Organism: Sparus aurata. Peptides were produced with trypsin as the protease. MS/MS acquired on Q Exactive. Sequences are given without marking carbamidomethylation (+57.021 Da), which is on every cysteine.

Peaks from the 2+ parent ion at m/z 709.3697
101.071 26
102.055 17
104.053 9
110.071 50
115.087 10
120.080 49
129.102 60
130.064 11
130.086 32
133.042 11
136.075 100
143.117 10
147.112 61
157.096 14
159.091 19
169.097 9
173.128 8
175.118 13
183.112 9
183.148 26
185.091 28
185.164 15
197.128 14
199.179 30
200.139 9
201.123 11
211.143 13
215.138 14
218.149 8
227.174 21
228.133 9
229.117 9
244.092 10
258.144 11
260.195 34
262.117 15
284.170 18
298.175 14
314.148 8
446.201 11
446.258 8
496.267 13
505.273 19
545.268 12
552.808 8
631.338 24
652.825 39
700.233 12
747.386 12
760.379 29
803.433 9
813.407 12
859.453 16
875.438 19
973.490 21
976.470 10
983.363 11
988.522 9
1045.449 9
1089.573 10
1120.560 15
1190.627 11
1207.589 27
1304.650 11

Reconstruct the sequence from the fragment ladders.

The 2+ precursor at m/z 709.3697 corresponds to a neutral mass of 1416.725 Da.

y ions, from the C-terminus, starting at water plus a proton (19.018):
y1 147.112: +128.094 = K
y2 260.195: +113.083 = L/I
y(n) 446.258: +186.063 = a gap, perhaps W, or A + D, or E + G
y(n) 631.338: +185.080 = a gap, perhaps A + N, or G + Q
y(n) 760.379: +129.041 = E
y(n) 859.453: +99.074 = V
y(n) 973.490: +114.037 = N
y(n) 1120.560: +147.070 = F
y(n) 1207.589: +87.029 = S
y(n) 1304.650: +97.061 = P
What is left from the last y ion to MH+: 113.08 = L/I

b series (read from the N-terminus; start 1.007, a proton):
b2 211.143: +210.136 = a gap, perhaps L/I + P
b3 298.175: +87.032 = S

These singly charged ions give only part of the sequence: LPSFNVE(185.080 Da)(186.063 Da)LK. Read L as L or I.

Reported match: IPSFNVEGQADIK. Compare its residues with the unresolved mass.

185.080: GQ, 185.080 by calculation
186.063: AD, 186.064 by calculation
The whole peptide comes to 1416.725 Da, against 1416.725 measured.

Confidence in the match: near certain
Peak identities: y1 (147.112), y1-H2O (129.102), imm. F (120.080), y12 2+ (652.825), y2 (260.195), y1-NH3 (130.086), y7 (760.379), y11 (1207.589), imm. Q (101.071), a2 (183.148), y6 (631.338), y9 (973.490), imm. E (102.055), y8 (859.453), y10 (1120.560), b3 (298.175), b2 (211.143), int. PSFNV (545.268), y12 (1304.650), int. PSFN (446.201), y4 (446.258)